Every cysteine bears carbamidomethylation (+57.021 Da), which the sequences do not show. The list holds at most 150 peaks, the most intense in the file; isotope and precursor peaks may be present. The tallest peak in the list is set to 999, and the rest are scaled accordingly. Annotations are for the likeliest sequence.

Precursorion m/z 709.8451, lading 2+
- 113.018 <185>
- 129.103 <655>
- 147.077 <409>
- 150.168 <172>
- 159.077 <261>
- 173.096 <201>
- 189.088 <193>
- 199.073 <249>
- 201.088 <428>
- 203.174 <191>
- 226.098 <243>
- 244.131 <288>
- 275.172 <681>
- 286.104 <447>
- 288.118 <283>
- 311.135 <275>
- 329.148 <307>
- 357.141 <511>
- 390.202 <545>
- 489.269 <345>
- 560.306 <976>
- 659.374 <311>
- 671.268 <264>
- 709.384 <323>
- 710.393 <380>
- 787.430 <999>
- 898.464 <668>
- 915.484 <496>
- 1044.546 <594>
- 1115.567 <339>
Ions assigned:
147.077: y(1)
159.077: int. SA
189.088: a(2)
199.073: b(2)-H2O
201.088: int. AE
244.131: int. DK
275.172: y(2)
286.104: b(3)-H2O
288.118: int. SAE
311.135: int. AEQ-H2O
329.148: int. AEQ
357.141: b(4)-H2O
390.202: y(3)
489.269: y(4)
560.306: y(5)
659.374: y(6)
671.268: b(7)-H2O
787.430: y(8)
898.464: y(9)-NH3
915.484: y(9)
1044.546: y(10)
1115.567: y(11)
Top candidate: ESSAEQGAVAVDKQ
Probability: 99%
Molecular formula: C57H95N17O25
Calculated mass: 1417.6685 Da
Precursor mass error: +5.0 ppm
Explained intensity: 81%
Bonds covered: 10 of 13
Protein: Synaptophysin-like protein 2 (SYPL2, A0ABM5G7F6)
Protein positions: 335-348
Species: Pogona vitticeps
Observed mass: 1417.676 Da

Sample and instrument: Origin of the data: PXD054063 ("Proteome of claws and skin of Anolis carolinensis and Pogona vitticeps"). The study's record names Anolis carolinensis and Pogona vitticeps. Sample details: material: back skin. Peptides were generated by digestion with trypsin. Data were collected with HCD fragmentation on Orbitrap Exploris 480.